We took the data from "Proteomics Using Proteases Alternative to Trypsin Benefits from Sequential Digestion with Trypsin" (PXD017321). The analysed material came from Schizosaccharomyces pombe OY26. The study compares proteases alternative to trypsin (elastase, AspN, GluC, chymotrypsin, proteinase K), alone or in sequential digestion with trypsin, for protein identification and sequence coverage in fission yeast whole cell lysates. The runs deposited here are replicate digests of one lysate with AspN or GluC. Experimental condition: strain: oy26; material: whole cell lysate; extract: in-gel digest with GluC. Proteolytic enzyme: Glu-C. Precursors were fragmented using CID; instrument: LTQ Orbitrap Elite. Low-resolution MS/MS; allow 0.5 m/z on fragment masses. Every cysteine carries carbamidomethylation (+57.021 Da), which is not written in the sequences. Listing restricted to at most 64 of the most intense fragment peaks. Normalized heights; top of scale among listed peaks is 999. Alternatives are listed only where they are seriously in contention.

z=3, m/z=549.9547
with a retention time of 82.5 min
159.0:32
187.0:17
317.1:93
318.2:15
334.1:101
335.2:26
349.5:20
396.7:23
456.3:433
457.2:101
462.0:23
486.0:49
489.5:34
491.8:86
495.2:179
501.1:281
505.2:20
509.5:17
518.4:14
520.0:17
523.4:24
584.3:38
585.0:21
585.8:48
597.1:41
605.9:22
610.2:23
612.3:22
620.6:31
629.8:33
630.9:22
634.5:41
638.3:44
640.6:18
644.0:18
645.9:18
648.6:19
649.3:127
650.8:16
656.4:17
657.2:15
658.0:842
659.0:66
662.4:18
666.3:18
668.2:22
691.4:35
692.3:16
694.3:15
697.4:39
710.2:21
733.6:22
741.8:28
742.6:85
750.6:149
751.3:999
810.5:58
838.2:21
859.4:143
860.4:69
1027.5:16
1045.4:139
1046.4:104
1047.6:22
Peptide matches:
* SRVIPGSLKDNFWE (prob. 99%)
Modified residues: none; Molecular formula: C75H114N20O22; Intensity explained: 63%; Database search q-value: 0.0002; Protein's organism: Schizosaccharomyces pombe; Order not fixed by the main ion series: S1-I4, P5-G6, D10-N11
What each peak is:
159.0:32 Imm-W
187.0:17 unassigned
317.1:93 y2-NH3
318.2:15 unassigned
334.1:101 y2
335.2:26 unassigned
349.5:20 unassigned
396.7:23 unassigned
456.3:433 b4
457.2:101 b4 isotope
462.0:23 unassigned
486.0:49 unassigned
489.5:34 unassigned
491.8:86 unassigned
495.2:179 unassigned
501.1:281 b13 3+
505.2:20 unassigned
509.5:17 unassigned
518.4:14 unassigned
520.0:17 unassigned
523.4:24 unassigned
584.3:38 b11 2+
585.0:21 unassigned
585.8:48 unassigned
597.1:41 y10 2+
605.9:22 unassigned
610.2:23 b6
612.3:22 unassigned
620.6:31 unassigned
629.8:33 unassigned
630.9:22 unassigned
634.5:41 unassigned
638.3:44 unassigned
640.6:18 unassigned
644.0:18 unassigned
645.9:18 unassigned
648.6:19 unassigned
649.3:127 b12-NH3 2+ or b12-H2O 2+
650.8:16 unassigned
656.4:17 unassigned
657.2:15 unassigned
658.0:842 b12 2+
659.0:66 unassigned
662.4:18 unassigned
666.3:18 unassigned
668.2:22 unassigned
691.4:35 unassigned
692.3:16 unassigned
694.3:15 unassigned
697.4:39 b7
710.2:21 y5
733.6:22 unassigned
741.8:28 unassigned
742.6:85 unassigned
750.6:149 unassigned
751.3:999 b13 2+
810.5:58 b8
838.2:21 y6
859.4:143 unassigned
860.4:69 unassigned
1027.5:16 unassigned
1045.4:139 unassigned
1046.4:104 unassigned
1047.6:22 unassigned